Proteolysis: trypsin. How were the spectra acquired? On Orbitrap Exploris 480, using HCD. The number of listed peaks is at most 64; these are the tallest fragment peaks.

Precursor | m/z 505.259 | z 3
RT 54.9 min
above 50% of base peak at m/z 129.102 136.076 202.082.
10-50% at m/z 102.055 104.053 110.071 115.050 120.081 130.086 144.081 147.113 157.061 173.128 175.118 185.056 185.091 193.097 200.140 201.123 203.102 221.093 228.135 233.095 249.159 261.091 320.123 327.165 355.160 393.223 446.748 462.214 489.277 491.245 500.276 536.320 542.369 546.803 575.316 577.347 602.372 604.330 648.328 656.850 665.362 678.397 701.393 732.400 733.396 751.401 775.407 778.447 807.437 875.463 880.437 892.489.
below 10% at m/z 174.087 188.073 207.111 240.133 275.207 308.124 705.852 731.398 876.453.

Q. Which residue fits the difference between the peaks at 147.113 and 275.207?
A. Gap of 128.094 observed, consistent with residue mass 128.095 for lysine (K).

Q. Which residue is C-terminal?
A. Lysine (K)

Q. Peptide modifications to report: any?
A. No, none to report.

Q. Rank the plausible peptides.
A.
#1 SNYGSINLEFNKK (99%)

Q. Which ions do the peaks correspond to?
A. 102.06 = immonium E; 120.08 = immonium F; 129.10 = y1-H2O+; 130.09 = y1-NH3+; 136.08 = immonium Y; 147.11 = y1+; 173.13 = internal SI-CO; 174.09 = a2+; 185.06 = b2-NH3+; 193.10 = internal YG-CO; 200.14 = internal IN-CO; 201.12 = internal SI; 202.08 = b2+; 221.09 = internal YG; 228.14 = internal IN; 275.21 = y2+; 308.12 = internal YGS; 446.75 = y7++; 536.32 = y4+; 546.80 = y9++; 575.32 = y10++; 656.85 = y11++; 665.36 = y5+; 778.45 = y6+; 875.46 = y7-NH3+; 892.49 = y7+
Looks chimeric with: MEFLTNEK/2 at m/z 506.24, with 261.09 = b2+; 491.25 = y4+; 604.33 = y5+; 751.40 = y6+; 880.44 = y7+